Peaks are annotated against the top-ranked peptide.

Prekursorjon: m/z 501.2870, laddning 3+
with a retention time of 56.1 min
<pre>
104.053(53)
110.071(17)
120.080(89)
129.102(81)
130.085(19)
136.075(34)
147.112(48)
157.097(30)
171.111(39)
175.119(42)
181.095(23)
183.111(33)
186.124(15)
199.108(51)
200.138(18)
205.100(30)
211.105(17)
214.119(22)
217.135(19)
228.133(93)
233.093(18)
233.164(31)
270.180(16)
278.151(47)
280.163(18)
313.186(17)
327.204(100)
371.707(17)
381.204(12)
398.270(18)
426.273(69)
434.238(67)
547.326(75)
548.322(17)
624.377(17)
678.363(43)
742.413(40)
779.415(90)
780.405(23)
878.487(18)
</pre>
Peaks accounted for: Imm-M (104.053) | y1-H2O (129.102) | y1-NH3 (130.085) | y1 (147.112) | internal-GV (157.097) | internal-LG (171.111) | internal-PT-H2O (181.095) | internal-NV-CO (186.124) | internal-PT (199.108) | a2 (200.138) | internal-TM-CO (205.100) | b2-NH3 (211.105) | internal-NV (214.119) | b2 (228.133) | internal-TM (233.093) | internal-LGV (270.180) | y2 (278.151) | internal-NVV (313.186) | b3 (327.204) | y7-H2O 2+ (381.204) | b4 (426.273) | y4 (434.238) | y5 (547.326) | b6 (624.377) | y6 (678.363) | y7 (779.415) | y8 (878.487)
Leading candidate: LNVVPTVTMLGVMK (0.99)
Modified residues: none
Calculated monoisotopic mass: 1500.8408 Da
Error: -1.1 ppm
Intensity explained: 74%
Cleavages seen: 10 of 13
Protein: V-type proton ATPase subunit D (VHA-D, Q9XGM1)
Location: 8-21
Measured neutral mass: 1500.839 Da

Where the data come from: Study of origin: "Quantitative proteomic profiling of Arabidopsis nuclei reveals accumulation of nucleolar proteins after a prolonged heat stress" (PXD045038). Sample from Arabidopsis thaliana. Proteins were cut into peptides with trypsin. The instrument used was Q Exactive Plus.